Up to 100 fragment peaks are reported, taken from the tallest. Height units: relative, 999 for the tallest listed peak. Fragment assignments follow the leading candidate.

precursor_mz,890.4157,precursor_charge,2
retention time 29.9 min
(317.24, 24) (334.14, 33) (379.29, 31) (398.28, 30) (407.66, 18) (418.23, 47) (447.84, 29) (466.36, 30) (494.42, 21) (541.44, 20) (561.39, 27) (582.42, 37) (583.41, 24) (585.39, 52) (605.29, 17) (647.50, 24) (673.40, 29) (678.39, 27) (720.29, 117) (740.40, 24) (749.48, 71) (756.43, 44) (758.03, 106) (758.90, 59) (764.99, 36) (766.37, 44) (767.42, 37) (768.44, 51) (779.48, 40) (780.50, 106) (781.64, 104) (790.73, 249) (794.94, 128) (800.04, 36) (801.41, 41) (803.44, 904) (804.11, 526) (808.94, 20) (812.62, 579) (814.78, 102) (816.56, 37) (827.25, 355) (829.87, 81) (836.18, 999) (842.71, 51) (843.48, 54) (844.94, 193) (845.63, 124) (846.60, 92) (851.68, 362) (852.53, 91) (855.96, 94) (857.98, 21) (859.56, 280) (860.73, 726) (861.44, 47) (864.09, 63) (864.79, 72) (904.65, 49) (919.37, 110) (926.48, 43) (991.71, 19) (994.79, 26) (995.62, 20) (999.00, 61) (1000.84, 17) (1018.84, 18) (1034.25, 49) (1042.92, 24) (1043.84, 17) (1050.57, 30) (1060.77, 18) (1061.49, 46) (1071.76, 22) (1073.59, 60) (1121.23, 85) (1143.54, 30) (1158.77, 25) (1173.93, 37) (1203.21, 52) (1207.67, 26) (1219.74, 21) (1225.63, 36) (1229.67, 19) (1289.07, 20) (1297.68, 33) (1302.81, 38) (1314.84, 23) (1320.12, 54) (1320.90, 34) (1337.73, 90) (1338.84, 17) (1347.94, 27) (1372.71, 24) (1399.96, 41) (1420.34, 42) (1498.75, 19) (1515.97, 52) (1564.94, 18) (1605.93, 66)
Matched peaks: b(2)+ = 317.24, b(4)+ = 605.29, y(5)+ = 647.50, b(5)+ = 720.29, y(6)+ = 803.44, y(13)++ = 812.62
Top hit: RC(+57.02)C(+57.02)QDGVTRLPMMR (strong)
Monoisotopic mass: 1778.8161 Da | Intensity explained: 18% | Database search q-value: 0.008 | Neutral mass: 1778.817 Da | Order not shown by the fragments: C3-Q4, G6-T8, L10-R14

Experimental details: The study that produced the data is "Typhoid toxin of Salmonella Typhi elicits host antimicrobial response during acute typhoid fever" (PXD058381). This sample is of Homo sapiens origin. The digesting enzyme was trypsin. Which instrument and fragmentation? LTQ Orbitrap Elite and CID. Low-resolution MS/MS; allow 0.5 m/z on fragment masses.